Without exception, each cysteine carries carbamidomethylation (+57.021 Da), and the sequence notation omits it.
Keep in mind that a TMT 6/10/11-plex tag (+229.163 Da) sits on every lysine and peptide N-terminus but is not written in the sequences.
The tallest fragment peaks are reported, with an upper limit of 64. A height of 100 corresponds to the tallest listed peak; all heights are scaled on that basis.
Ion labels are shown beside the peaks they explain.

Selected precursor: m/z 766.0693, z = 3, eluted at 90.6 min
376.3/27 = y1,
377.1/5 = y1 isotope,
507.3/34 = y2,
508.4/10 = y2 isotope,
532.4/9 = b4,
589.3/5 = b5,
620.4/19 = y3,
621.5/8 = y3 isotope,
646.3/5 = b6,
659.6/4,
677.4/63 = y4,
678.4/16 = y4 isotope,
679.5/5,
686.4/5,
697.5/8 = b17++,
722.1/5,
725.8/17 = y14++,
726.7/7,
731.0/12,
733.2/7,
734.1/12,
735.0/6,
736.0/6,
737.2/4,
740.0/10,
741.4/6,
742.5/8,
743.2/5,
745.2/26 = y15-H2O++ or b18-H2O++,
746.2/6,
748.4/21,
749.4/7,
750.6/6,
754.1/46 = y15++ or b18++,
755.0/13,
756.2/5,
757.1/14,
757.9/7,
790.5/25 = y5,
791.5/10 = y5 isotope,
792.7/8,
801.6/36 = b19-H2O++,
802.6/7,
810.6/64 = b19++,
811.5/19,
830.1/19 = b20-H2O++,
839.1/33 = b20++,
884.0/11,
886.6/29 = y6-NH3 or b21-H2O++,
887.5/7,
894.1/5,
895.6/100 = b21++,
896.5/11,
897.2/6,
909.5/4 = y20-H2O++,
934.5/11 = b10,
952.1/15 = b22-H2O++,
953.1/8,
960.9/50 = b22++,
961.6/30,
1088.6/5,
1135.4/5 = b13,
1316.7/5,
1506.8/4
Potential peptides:
- SSGAGGGSGSGGSGSGGLIGLMK (0.99)
Cleavages seen: 12 of 22
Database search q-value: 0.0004
Taxon: Homo sapiens
Observed mass: 2295.186 Da

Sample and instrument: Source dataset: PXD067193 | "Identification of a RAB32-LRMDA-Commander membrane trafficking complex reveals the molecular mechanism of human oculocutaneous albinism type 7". This one is from Homo sapiens. Sample conditions: material: GFP-trap pulldown from cultured cells; treatment: GFP-trap pull-down; method: TMT 10plex, high-pH fractionated, SPS-MS3, Proteome Discoverer result file. Peptides were generated by digestion with trypsin. The data were collected using CID fragmentation. Fragment tolerance: 0.5 m/z.